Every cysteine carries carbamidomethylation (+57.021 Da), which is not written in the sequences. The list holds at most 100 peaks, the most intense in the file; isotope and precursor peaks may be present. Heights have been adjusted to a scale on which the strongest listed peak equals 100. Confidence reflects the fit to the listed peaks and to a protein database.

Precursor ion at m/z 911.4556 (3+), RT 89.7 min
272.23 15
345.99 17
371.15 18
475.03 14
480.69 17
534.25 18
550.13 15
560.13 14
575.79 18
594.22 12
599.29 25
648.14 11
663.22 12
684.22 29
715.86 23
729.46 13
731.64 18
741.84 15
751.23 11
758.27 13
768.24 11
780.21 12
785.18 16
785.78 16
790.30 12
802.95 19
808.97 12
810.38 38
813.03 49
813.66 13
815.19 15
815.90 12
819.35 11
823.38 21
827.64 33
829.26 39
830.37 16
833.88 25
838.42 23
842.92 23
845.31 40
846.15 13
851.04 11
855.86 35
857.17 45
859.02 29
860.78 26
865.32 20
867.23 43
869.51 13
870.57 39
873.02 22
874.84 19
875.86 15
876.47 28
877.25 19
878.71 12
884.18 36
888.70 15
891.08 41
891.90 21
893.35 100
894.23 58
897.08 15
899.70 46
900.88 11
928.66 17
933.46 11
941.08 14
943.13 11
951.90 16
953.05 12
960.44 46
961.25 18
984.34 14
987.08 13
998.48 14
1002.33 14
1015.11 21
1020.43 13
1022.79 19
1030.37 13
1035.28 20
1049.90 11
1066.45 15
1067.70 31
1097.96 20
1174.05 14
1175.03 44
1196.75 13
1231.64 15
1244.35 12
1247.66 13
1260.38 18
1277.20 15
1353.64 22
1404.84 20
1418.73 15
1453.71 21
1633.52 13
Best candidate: VDGIGEALLVVSHDGYFPEMDEIVK, probability 90%
Theoretical neutral mass: 2731.3415 Da | Explained intensity: 9% | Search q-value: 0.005 | Precursor neutral mass: 2731.345 Da | Residues whose order the peaks leave open: V1-G3, G5-V11, H13-Y16, P18-I23, V24-K25
Identified fragments: 272.23 b3, 790.30 y13^2, 813.66 b16^2, 833.88 y14^2, 960.44 y8, 961.25 y8 13C, 1066.45 b11, 1175.03 y21^2, 1244.35 b23^2

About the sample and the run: The protease here was trypsin. MS2 fragmentation method: CID. Fragment masses are of low resolution, good to about 0.5 m/z.